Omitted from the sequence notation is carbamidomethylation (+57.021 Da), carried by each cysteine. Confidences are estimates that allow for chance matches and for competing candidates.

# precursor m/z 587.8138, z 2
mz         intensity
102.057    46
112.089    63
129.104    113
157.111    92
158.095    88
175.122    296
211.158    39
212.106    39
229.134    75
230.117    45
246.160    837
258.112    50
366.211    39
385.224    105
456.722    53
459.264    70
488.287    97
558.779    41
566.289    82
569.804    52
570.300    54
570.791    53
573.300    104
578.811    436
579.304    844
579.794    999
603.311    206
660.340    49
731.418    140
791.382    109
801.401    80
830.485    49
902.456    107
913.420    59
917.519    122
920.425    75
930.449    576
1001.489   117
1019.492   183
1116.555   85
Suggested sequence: QESVKDEAIR
How sure: confident
Modifications: none
Monoisotopic mass: 1173.5990 Da
Mass error: +12.0 ppm
Bonds covered: 5 of 9
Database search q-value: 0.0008
Protein match: Small ribosomal subunit protein uS2 (rpsB, A0A1D2K665)
Location: 77-86
Protein's organism: Brochothrix thermosphacta
Specificity: one end was not made by the enzyme
Residues the ladder does not order: Q1-E2, K5-D6, E7-I9
Fragment matches:
175.122,y1
488.287,y4
731.418,y6
366.211,y6++
830.485,y7
917.519,y8
459.264,y8++
258.112,b2
157.111,y1-H2O
158.095,y1-NH3
230.117,a2
578.811,p-H2O++
579.304,p-NH3++
102.057,immonium E
112.089,immonium R-NH3

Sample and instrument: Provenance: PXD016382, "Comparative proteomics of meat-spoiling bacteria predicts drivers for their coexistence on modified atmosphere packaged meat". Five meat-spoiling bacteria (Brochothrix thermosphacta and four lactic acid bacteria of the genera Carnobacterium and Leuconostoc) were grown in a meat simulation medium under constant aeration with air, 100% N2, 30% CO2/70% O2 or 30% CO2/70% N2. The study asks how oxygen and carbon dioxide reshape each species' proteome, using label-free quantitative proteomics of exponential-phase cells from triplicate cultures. Proteins were subjected to digestion with trypsin. The instrument was Q Exactive HF-X, and the fragmentation method was HCD.